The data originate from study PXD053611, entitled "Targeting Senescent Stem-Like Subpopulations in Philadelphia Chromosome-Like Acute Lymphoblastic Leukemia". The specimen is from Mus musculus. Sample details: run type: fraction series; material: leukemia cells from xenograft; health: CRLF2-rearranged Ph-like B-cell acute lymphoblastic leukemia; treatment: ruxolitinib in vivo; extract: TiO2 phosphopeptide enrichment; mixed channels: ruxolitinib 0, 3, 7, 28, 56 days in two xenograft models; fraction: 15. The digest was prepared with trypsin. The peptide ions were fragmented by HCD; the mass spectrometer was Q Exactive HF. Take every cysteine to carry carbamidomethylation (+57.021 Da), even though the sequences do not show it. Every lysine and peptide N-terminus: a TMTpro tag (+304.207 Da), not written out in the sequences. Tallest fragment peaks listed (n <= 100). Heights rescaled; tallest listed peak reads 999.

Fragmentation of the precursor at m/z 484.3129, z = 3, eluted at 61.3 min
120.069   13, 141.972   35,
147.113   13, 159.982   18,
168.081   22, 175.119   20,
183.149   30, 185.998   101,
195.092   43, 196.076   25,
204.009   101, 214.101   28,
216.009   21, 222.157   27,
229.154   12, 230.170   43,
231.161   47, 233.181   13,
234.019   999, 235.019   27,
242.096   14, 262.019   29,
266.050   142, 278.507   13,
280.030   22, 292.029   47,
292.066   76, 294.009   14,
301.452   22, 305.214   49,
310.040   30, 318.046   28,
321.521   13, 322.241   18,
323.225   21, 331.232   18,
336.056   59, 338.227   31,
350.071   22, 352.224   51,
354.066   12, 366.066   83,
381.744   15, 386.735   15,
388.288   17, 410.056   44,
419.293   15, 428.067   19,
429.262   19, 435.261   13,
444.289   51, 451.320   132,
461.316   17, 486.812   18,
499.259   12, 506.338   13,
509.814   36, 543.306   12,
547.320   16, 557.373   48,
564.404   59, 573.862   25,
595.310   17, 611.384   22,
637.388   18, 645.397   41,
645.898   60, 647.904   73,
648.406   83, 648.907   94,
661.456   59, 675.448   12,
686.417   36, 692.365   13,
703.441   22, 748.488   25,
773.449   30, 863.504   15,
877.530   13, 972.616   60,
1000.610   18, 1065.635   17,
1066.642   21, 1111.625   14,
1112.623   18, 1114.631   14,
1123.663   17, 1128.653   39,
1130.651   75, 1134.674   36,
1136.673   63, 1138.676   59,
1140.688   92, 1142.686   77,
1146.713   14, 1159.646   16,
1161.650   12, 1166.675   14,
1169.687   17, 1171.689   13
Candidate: RIESPLK
Reliability: almost certain
Mods: only the fixed ones; Matched intensity: 17%; Cleavages seen: 6 of 6; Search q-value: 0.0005; Neutral mass: 1449.917 Da; Residues the ladder does not order: none
Matched peaks: 451.32 is y1 | 972.62 is a6 | 564.40 is y2 | 661.46 is y3 | 352.22 is b3++ | 305.21 is cleaved tag | 557.37 is b2-NH3 | 231.16 is b1++ | 686.42 is b3-NH3 | 773.45 is b4-NH3 | 748.49 is y4 | 703.44 is b3 | 331.23 is y3++ | 1000.61 is b6 | 461.32 is b1 | 386.74 is b4-H2O++ | 435.26 is b5-H2O++ | 877.53 is y5 | 675.45 is a3